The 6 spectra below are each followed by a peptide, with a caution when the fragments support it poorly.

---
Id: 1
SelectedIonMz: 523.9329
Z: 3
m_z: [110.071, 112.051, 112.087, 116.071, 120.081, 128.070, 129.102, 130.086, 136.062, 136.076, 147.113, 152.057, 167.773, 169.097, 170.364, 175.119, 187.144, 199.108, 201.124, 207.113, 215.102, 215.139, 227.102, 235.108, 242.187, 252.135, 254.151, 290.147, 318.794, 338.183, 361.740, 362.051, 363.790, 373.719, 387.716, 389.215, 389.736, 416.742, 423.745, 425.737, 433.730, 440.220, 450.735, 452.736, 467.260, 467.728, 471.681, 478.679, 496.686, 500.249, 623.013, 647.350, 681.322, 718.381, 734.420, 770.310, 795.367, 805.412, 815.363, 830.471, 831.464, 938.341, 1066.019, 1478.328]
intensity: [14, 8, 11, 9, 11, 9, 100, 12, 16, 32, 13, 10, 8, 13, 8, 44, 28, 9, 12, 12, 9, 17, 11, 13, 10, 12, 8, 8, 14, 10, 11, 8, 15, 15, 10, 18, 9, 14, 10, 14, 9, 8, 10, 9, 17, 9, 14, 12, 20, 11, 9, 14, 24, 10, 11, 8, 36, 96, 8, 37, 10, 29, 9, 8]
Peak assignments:
175.119,y1
290.147,y2
389.215,y3
681.322,y5
795.367,y6
338.183,b5(2+)
387.716,b6(2+)
500.249,y4-H2O
718.381,y11-H2O(2+)
235.108,a2
112.087,Imm-R-NH3
120.081,Imm-F
136.076,Imm-Y
Leading candidate: DFRKQVNYEVDR picked at isotope +1
How sure: very strong
Source protein: Acetyl-CoA carboxylase 1 (ACACA, Q13085)
Neutral mass: 1568.777 Da (M+1 peak)
Order not fixed by the main ion series: D1-Q5, Y8-E9

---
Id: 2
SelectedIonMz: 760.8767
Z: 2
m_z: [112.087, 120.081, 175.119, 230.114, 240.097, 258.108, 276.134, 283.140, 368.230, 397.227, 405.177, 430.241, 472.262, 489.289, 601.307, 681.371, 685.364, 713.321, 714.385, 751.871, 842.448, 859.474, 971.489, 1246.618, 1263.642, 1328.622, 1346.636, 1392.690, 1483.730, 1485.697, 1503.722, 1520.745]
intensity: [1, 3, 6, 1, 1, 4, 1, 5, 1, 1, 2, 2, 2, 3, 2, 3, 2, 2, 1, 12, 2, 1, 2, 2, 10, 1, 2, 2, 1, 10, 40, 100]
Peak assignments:
175.119,y1
489.289,y4
859.474,y7
430.241,y7(2+)
1263.642,y10
1392.690,y11
258.108,b2
405.177,b3
1346.636,b11
472.262,y4-NH3
601.307,y5-NH3
714.385,y6-NH3
842.448,y7-NH3
971.489,y8-NH3
1246.618,y10-NH3
240.097,b2-H2O
1328.622,b11-H2O
230.114,a2
751.871,precursor-H2O(2+)
1520.745,precursor
112.087,Imm-R-NH3
120.081,Imm-F
Leading candidate: QEFQEQLESARR
How sure: very strong
Source protein: Methylcrotonoyl-CoA carboxylase subunit alpha, mitochondrial (MCCC1, Q96RQ3)
Neutral mass: 1519.739 Da
Termini: one end was not made by the enzyme
Order not fixed by the main ion series: Q4-E5, Q6-E8, S9-R11

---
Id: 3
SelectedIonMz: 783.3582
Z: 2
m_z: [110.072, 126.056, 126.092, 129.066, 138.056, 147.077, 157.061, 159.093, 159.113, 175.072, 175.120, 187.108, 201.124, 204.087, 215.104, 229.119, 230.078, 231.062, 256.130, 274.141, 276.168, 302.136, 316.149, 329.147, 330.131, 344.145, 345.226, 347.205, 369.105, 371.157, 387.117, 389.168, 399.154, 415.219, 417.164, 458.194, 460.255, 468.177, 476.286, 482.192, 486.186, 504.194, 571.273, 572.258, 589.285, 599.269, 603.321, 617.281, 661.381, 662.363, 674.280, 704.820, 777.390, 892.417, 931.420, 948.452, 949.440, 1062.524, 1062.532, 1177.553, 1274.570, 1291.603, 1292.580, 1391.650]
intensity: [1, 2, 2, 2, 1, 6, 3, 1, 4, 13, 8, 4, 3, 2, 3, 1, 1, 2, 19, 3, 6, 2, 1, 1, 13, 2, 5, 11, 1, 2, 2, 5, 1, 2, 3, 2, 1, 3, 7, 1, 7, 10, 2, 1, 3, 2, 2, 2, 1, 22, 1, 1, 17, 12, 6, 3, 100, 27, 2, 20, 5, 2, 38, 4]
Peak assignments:
1177.553,y10
589.285,y10(2+)
1292.580,y11
1391.650,y12
175.072,b2
274.141,b3
389.168,b4
1274.570,y11-H2O
157.061,b2-H2O
256.130,b3-H2O
371.157,b4-H2O
486.186,b5-NH3
147.077,a2
302.136,int SVN[Deamidated]
329.147,int VN[Deamidated]N
Leading candidate: SSVN[Deamidated]NQPSMKEESK
How sure: very weak
Neutral mass: 1564.702 Da

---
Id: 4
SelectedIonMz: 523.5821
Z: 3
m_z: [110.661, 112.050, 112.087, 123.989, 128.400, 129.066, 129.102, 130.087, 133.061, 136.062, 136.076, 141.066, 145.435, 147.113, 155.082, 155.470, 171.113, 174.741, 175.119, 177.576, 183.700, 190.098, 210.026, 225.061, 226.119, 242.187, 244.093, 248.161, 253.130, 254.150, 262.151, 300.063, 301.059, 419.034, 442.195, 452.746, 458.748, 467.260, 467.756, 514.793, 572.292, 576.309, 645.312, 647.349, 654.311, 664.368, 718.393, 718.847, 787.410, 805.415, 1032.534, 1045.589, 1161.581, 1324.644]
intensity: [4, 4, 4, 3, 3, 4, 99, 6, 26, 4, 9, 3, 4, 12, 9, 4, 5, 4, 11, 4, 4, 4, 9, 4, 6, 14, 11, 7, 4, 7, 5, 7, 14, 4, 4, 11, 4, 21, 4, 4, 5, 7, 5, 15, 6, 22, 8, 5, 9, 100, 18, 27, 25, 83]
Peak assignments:
175.119,y1
452.746,y7(2+)
1032.534,y8
1161.581,y9
1324.644,y10
244.093,b2
572.292,y9-H2O(2+)
654.311,y10-NH3(2+)
112.087,Imm-R-NH3
136.076,Imm-Y
Leading candidate: DQYEQMAEKNRR picked at isotope +1
How sure: moderate
Neutral mass: 1567.724 Da (M+1 peak)

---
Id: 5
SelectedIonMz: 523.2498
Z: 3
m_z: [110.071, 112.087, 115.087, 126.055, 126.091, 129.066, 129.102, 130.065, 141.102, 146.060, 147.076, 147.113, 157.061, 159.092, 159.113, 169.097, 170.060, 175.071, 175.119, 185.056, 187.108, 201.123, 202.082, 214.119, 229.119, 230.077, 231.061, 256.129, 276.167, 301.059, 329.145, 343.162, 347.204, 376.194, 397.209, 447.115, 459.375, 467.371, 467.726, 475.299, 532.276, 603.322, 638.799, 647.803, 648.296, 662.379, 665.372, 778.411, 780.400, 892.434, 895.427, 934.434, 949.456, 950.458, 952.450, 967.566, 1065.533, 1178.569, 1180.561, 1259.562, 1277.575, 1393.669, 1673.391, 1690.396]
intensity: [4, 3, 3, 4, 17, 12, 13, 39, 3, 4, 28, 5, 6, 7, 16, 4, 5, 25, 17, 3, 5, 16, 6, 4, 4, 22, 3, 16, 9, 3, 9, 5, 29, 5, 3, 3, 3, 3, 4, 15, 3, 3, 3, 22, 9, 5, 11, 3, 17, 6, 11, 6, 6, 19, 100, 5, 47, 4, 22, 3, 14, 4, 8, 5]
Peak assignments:
175.119,y1
276.167,y2
347.204,y3
475.299,y4
665.372,y5
780.400,y6
895.427,y7
952.450,y8
1065.533,y9
1180.561,y10
647.803,y11(2+)
1393.669,y12
175.071,b2
934.434,y8-H2O
467.726,y8-H2O(2+)
1277.575,y11-NH3
638.799,y11-H2O(2+)
157.061,b2-H2O
256.129,b3-H2O
147.076,a2
159.113,int SV-CO
169.097,int SV-H2O
187.108,int SV
201.123,int DI-CO
202.082,int ND-CO
214.119,int VN
229.119,int DI
230.077,int ND
231.061,int DD
329.145,int VND
343.162,int NDI
112.087,Imm-R-NH3
159.092,Imm-W
Leading candidate: SSVNDIGDDW[Trp->Kynurenin]KATR
How sure: strong
Source protein: Avidin (AVD, P02701)
Neutral mass: 1566.728 Da
Order not fixed by the main ion series: none

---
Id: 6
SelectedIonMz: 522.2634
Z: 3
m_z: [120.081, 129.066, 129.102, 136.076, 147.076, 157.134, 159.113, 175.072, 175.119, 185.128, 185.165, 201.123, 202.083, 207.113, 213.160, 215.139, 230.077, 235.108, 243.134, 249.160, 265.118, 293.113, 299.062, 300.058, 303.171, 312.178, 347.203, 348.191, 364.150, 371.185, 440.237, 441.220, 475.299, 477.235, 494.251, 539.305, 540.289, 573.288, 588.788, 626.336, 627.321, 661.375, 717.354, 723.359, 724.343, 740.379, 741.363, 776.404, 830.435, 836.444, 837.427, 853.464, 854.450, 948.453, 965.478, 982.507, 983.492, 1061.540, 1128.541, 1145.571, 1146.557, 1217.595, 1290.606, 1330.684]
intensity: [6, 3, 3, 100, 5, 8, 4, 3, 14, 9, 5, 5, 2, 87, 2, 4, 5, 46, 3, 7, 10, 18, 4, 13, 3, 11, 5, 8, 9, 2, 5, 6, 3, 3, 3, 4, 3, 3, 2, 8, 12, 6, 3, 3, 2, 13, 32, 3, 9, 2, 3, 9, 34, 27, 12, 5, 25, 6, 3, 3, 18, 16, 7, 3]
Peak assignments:
175.119,y1
312.178,y2
441.220,y3
540.289,y4
627.321,y5
741.363,y6
371.185,y6(2+)
854.450,y7
983.492,y8
1146.557,y9
1217.595,y10
1330.684,y11
235.108,b2
348.191,b3
723.359,y6-H2O
724.343,y6-NH3
836.444,y7-H2O
837.427,y7-NH3
965.478,y8-H2O
1128.541,y9-H2O
207.113,a2
157.134,int IA-CO
185.128,int IA
202.083,int NS
215.139,int EL-CO
243.134,int EL
265.118,int YE-CO
293.113,int YE
364.150,int AYE
477.235,int IAYE
136.076,Imm-Y
Leading candidate: AYIAYELNSVQ[Deamidated]HR
How sure: weak
Also possible: AYIAYELN[Deamidated]SVQHR - weak
Localization is not certain.
Source protein: Acetyl-CoA carboxylase 1 (ACACA, Q13085)
Neutral mass: 1563.768 Da

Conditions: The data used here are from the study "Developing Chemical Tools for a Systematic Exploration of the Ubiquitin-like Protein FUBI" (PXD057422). This sample is of Homo sapiens origin. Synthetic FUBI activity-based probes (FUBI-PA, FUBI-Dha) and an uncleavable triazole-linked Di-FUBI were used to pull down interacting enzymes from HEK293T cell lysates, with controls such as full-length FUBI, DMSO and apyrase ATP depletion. Proteins were subjected to digestion with trypsin. Data were collected on Orbitrap Exploris 480. Where isotope peaks gave a fragment's charge, it was converted to its singly charged m/z.